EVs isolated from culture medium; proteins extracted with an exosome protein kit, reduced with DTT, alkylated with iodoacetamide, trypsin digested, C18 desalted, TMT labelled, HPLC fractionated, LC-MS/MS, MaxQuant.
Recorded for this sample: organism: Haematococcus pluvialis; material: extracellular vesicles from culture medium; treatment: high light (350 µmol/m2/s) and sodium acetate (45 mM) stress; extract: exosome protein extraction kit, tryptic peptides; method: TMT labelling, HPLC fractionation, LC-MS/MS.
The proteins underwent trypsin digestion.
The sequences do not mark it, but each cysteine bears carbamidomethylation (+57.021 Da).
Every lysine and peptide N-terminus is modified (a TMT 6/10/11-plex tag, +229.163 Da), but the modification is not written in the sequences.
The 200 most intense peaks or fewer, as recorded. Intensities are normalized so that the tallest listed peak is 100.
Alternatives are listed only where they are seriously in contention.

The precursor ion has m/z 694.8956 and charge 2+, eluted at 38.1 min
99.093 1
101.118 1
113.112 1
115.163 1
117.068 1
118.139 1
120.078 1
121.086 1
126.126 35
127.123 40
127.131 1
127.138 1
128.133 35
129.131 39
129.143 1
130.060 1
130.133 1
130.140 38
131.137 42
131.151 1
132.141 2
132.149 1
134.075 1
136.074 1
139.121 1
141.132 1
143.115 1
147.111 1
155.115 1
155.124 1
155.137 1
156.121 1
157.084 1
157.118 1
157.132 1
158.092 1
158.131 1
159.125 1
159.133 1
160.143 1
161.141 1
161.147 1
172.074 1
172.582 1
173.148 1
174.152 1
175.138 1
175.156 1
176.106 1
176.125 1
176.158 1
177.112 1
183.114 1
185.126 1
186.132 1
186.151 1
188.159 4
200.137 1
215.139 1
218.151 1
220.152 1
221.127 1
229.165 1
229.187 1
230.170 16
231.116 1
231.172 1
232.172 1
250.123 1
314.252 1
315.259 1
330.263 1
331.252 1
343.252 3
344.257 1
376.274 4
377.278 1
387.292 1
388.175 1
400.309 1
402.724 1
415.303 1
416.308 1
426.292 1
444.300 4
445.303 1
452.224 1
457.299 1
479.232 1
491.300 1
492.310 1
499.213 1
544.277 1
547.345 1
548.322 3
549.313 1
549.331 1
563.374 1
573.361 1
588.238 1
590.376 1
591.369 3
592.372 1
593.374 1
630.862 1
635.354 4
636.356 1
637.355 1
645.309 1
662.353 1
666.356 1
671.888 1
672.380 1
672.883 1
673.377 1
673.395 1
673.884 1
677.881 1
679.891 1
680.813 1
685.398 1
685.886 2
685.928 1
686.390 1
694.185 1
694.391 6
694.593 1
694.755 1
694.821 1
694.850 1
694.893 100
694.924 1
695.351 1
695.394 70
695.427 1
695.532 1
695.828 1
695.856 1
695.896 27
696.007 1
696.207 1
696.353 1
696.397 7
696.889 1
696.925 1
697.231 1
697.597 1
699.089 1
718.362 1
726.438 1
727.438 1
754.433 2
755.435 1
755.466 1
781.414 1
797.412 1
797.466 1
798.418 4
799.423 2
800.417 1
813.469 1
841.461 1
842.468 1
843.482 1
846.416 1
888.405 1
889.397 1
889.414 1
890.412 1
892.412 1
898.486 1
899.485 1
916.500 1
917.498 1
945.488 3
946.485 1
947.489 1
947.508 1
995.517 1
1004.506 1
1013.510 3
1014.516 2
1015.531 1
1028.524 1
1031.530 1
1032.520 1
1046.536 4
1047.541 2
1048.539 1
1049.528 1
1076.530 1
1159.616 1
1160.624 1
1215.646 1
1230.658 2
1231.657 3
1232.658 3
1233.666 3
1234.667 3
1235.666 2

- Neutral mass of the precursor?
  1387.777 Da. Working: subtract the proton mass 1.00728 from the m/z, then multiply by 2.

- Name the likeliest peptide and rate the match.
  ITFYSGDK, high, 99%

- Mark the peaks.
    120.08 immonium F
  126.13 reporter ion
  127.12 reporter ion
  127.13 reporter ion
  127.14 reporter ion
  128.13 reporter ion
  129.13 reporter ion
  129.14 reporter ion
  130.13 reporter ion
  130.14 reporter ion
  131.14 reporter ion
  131.15 reporter ion
  132.14 reporter ion isotope
  136.07 immonium Y
  230.17 tag ion
  231.17 tag ion isotope
  315.26 a1
  343.25 b1
  344.26 b1 isotope
  376.27 y1
  377.28 y1 isotope
  416.31 a2
  426.29 b2-H2O
  444.30 b2
  445.30 b2 isotope
  491.30 y2
  499.21 int. TFYS
  548.32 y3
  563.37 a3
  573.36 b3-H2O
  591.37 b3
  592.37 b3 isotope
  593.37 b3 2nd isotope
  635.35 y4
  636.36 y4 isotope
  637.36 y4 2nd isotope
  685.89 precursor-H2O++
  686.39 precursor-H2O++ isotope
  694.89 precursor++
  695.39 precursor++ isotope
  726.44 a4
  727.44 a4 isotope
  754.43 b4
  755.44 b4 isotope
  798.42 y5
  799.42 y5 isotope
  813.47 a5
  841.46 b5
  842.47 b5 isotope
  898.49 b6
  899.49 b6 isotope
  945.49 y6
  946.49 y6 isotope
  947.49 y6 2nd isotope
  1013.51 b7
  1014.52 b7 isotope
  1028.52 y7-H2O
  1046.54 y7
  1047.54 y7 isotope
  1048.54 y7 2nd isotope

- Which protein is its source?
  NADH-ubiquinone oxidoreductase chain 5 (nad5, A0A5B9R233, Haematococcus lacustris), residues 568 to 575.

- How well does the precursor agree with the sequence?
  With a calculated m/z of 694.8949, the error comes to +1.0 ppm.